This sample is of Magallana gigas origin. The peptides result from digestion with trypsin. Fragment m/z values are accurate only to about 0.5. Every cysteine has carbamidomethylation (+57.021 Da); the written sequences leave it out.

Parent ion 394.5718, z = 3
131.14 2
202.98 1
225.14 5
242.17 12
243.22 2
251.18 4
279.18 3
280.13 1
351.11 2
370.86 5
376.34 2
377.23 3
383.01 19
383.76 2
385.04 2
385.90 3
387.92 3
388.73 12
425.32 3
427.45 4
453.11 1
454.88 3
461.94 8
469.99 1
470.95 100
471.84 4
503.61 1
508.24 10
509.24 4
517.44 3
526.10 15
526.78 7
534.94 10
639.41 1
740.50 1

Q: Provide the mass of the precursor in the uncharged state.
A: The expression (m/z − 1.00728) × 3 evaluates to 1180.694 Da.

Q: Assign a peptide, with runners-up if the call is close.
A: LQSLTTLHLR (98%)

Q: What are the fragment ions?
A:
mz,ion
639.41,y5
427.45,y7^2
470.95,y8^2
534.94,y9^2
242.17,b2
461.94,y8-H2O^2
225.14,b2-NH3
388.73,precursor-H2O^3

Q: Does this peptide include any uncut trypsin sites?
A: No, none.